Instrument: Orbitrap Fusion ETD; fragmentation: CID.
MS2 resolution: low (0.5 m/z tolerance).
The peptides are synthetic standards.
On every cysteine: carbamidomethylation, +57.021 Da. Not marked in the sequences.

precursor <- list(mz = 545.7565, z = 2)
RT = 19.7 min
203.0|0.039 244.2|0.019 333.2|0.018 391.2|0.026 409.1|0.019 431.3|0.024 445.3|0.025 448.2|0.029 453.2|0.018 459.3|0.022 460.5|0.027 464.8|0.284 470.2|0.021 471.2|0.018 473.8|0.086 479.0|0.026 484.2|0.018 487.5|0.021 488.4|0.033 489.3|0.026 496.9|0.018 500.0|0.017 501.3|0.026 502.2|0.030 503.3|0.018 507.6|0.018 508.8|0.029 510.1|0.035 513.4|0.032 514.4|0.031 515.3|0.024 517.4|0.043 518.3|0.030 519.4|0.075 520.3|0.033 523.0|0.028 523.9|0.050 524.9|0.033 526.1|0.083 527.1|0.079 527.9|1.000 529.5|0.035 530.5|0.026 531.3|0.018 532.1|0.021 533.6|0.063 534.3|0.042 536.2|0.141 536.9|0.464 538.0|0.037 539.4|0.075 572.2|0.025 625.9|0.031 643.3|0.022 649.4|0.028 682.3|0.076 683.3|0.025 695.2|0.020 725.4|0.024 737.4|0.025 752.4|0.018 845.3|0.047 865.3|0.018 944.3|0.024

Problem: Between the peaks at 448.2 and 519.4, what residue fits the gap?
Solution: The two peaks differ by 71.2; this matches alanine (A), residue mass 71.0.

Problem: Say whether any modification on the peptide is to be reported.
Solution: No, none.

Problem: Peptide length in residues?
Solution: It contains 10 residues.

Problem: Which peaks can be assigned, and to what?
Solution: y3 333.2, y4 448.2, y5 519.4, y6 682.3, y8++ 473.8, b5 572.2, b6 643.3, b9 944.3, y4-NH3 431.3, y5-H2O 501.3, y5-NH3 502.2, y8-H2O++ 464.8, b4-H2O 391.2, precursor-H2O++ 536.9, y5 isotope 520.3, y6 isotope 683.3

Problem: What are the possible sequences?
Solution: GSTYYADSVK (prob. 99%)

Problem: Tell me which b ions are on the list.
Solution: b5, b6 and b9.

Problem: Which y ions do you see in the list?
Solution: y3, y4, y5, y6 and y8.